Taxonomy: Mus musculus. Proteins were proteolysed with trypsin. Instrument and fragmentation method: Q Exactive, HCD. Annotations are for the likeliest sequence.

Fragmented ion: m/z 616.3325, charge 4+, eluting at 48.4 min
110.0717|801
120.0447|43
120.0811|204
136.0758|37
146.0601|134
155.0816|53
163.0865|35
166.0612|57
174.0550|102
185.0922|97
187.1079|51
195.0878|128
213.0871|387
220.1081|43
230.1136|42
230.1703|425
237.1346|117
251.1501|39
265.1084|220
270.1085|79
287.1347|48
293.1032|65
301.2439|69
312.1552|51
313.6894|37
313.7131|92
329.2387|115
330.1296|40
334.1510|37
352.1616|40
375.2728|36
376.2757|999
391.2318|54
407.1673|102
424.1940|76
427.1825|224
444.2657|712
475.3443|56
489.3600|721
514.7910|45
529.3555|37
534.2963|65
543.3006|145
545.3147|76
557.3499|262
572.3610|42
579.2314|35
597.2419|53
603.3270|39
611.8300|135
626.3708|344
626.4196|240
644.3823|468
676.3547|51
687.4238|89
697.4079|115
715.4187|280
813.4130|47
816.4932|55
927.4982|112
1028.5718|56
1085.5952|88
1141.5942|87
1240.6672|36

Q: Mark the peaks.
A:
- 376.2757: y1 +K[TMT6plex]
- 489.3600: y2 +L
- 626.4196: y3 +H
- 313.7131: y3 2+
- 816.4932: y4 +W[Trp->Kynurenin]
- 1028.5718: y6 +PD
- 514.7910: y6 2+
- 1085.5952: y7 +G
- 543.3006: y7 2+
- 611.8300: y8 2+ +H
- 329.2387: b1 +[TMT6plex]-V
- 444.2657: b2 +D
- 557.3499: b3 +I
- 644.3823: b4 +S
- 715.4187: b5 +A
- 927.4982: b7 +PD
- 1141.5942: b9 +VD
- 1240.6672: b10 +V
- 534.2963: y7-H2O 2+
- 626.3708: b4-H2O
- 697.4079: b5-H2O
- 301.2439: a1
- 529.3555: a3
- 687.4238: a5
- 155.0816: int GP
- 185.0922: int PD-CO
- 195.0878: int HG
- 213.0871: int PD
- 237.1346: int VH
- 251.1501: int HL
- 270.1085: int GPD
- 312.1552: int PDV
- 330.1296: int DVD
- 352.1616: int DVH
- 407.1673: int HGPD
- 427.1825: int PDVD
- 110.0717: immonium H
- 230.1703: intact tag

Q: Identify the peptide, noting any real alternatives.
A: [TMT6plex]-VDISAPDVDVHGPDW[Trp->Kynurenin]HLK[TMT6plex] (prob. 0.90)

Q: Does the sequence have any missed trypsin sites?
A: Zero missed sites.

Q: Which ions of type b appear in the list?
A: b1, b2, b3, b4, b5, b7, b9 and b10.

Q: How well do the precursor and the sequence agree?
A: The calculated m/z equals 616.3325; accordingly, the error equals +0.1 ppm.

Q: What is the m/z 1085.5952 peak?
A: m/z 1085.5952 = y7; the last 7 residues (GPDWHLK), charge 1+.